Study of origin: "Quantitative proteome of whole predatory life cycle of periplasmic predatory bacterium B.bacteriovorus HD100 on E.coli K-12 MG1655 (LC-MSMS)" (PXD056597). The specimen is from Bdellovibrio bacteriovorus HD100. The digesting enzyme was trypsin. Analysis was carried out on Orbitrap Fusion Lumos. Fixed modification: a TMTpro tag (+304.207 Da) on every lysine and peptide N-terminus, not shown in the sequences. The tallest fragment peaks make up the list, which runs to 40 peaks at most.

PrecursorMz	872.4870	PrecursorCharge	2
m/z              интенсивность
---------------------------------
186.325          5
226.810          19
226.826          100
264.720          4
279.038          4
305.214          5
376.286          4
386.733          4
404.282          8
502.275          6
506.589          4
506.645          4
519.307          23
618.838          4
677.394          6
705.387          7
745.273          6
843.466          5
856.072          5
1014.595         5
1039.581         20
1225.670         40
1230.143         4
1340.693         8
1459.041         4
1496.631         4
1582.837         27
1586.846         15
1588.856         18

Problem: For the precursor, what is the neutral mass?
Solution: First m/z − 1.00728, then × 2: 1742.959 Da.

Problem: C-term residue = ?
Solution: Arginine, i.e. R.

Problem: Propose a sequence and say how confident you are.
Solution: VDWPVLVENVNR (prob. 0.99)

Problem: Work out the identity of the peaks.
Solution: 1225.670 -> y10; 519.307 -> b2; 1039.581 -> y9; 1340.693 -> y11; 404.282 -> b1; 705.387 -> b3; 677.394 -> a3; 502.275 -> y4; 843.466 -> y7; 1014.595 -> b6; 305.214 -> tag ion; 376.286 -> a1